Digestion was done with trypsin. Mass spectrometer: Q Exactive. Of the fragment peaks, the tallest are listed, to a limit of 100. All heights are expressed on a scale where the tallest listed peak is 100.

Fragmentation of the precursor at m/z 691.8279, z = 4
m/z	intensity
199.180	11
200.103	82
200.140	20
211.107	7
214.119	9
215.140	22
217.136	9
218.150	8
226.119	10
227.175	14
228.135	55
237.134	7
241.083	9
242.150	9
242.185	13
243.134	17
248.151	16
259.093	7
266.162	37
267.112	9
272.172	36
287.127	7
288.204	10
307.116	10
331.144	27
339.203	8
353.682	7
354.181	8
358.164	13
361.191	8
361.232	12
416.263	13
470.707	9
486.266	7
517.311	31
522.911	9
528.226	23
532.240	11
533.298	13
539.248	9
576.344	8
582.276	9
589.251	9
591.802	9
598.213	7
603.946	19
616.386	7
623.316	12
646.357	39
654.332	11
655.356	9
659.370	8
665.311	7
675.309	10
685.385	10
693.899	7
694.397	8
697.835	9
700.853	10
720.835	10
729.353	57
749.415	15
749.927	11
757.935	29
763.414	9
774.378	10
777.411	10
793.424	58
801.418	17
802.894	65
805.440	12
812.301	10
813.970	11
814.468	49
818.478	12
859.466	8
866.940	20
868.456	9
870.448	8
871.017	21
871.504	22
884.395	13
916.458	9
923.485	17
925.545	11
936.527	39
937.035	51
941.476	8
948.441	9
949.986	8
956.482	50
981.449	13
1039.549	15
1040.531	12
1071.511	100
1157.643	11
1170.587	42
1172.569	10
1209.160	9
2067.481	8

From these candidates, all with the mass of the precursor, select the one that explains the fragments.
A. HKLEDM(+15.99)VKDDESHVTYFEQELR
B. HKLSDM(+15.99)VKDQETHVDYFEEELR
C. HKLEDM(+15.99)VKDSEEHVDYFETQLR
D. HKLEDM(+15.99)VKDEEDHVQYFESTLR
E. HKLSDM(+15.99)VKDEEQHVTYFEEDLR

C, peptide HKLEDM(+15.99)VKDSEEHVDYFETQLR. b and y ions matched to peaks: 6 for A, 4 for B, 14 for C, 7 for D and 3 for E.

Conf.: 99%
Explained peaks: [(288.204, "y2"), (416.263, "y3"), (517.311, "y4"), (646.357, "y5"), (793.424, "y6"), (956.482, "y7"), (1071.511, "y8"), (1170.587, "y9"), (654.332, "y10^2"), (884.395, "y14^2"), (948.441, "y15^2"), (266.162, "b2"), (623.316, "b5"), (532.240, "b13^3"), (248.151, "b2-H2O"), (361.232, "b3-H2O"), (358.164, "int(LED)")]